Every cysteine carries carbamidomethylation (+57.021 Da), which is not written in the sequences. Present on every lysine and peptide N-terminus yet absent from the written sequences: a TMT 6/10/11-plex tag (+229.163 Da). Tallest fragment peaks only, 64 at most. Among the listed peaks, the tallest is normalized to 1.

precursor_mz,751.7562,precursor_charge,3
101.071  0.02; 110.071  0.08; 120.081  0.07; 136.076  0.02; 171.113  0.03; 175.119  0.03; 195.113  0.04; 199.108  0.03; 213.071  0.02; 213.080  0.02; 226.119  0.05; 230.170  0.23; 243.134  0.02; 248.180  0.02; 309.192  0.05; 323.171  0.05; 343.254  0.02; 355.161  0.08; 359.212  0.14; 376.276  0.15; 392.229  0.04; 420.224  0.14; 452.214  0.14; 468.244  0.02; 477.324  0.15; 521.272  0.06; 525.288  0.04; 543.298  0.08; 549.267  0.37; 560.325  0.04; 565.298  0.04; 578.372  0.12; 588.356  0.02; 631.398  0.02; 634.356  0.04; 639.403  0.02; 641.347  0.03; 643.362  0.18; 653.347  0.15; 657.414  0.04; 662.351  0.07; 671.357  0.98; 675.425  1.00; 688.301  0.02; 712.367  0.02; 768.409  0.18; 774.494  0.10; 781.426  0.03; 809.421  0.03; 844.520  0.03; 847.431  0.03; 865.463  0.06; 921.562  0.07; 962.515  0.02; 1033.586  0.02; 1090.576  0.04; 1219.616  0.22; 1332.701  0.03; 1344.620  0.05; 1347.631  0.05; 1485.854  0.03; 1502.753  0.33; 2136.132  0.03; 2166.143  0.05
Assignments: 101.071 -> Q immonium | 120.081 -> F immonium | 171.113 -> int PT-28 | 195.113 -> int PP | 199.108 -> int PT | 226.119 -> int QP | 230.170 -> cleaved tag | 243.134 -> int EI | 323.171 -> int QPP | 355.161 -> int PQE | 359.212 -> b1 | 376.276 -> y1 | 420.224 -> int QPPP | 452.214 -> int PPQE | 468.244 -> int PQEI | 477.324 -> y2 | 525.288 -> b3-18 | 543.298 -> b3 | 549.267 -> int PPPQE | 565.298 -> int PPQEI | 578.372 -> y3 | 643.362 -> a4 | 653.347 -> b4-18 | 657.414 -> y4-18 | 662.351 -> int PPPQEI | 671.357 -> b4 | 675.425 -> y4 | 712.367 -> int PPQEIF | 768.409 -> b5 | 774.494 -> y5 | 865.463 -> b6 | 921.562 -> y6 | 962.515 -> b7 | 1090.576 -> b8 | 1219.616 -> b9 | 1332.701 -> b10 | 1485.854 -> y11
Peptide call: Q[+0.9840]PSQPPPQEIFVPTTK, 99%
Elemental formula: C98[13C]8H167N21[15N]2O30; Mass error: +0.4 ppm; Bond coverage: 14 of 15; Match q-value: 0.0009; Order not shown by the fragments: P2-S3

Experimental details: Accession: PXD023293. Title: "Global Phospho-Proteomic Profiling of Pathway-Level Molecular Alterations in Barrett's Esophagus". Taxon: Homo sapiens. Experimental condition: material: esophageal biopsy; multiplexed: Barrett's esophagus, paired adjacent normal and non-Barrett's control biopsies. enzyme=trypsin. Spectra were acquired on Q Exactive HF-X. Where isotope peaks gave a fragment's charge, it was converted to its singly charged m/z.